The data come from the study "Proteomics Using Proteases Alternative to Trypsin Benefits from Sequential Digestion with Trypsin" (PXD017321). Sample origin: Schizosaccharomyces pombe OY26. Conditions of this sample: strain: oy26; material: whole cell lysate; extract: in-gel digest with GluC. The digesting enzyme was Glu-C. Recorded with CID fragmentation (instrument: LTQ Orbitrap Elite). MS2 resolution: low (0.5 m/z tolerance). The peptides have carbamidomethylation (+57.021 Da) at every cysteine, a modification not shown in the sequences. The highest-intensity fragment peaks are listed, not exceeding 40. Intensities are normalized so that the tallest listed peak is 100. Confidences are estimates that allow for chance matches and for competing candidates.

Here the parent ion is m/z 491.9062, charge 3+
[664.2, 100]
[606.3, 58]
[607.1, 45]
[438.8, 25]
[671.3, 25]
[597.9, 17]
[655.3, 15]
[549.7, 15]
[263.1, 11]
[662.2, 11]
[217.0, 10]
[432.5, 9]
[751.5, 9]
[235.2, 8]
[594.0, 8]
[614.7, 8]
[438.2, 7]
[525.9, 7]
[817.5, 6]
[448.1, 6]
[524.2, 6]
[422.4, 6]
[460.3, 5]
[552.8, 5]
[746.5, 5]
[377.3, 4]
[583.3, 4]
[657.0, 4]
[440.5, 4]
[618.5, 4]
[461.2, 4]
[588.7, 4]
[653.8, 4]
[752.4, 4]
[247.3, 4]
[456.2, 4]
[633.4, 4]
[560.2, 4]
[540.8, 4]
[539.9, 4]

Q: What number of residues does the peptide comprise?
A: 13 residues in total.

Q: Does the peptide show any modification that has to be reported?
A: No, there is none to report.

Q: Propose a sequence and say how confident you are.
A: {"FDNFAKGTKSMLD": "99%"}

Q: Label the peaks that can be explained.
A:
* 247.3 = y2 +LD
* 751.5 = y7
* 440.5 = y8++ +K
* 549.7 = y10++ +FA
* 606.3 = y11++ +N
* 664.2 = y12++ +D
* 263.1 = b2 +FD
* 377.3 = b3 +N
* 524.2 = b4 +F
* 235.2 = a2
* 655.3 = y12-NH3++ or y12-H2O++
* 662.2 = b12-H2O++ or b12-NH3++
* 752.4 = y7 isotope

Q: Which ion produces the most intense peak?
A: The peak at m/z 664.2 is assigned to y12++, which represents the last 12 residues (DNFAKGTKSMLD), charge 2+.

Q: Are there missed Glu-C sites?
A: The peptide contains none.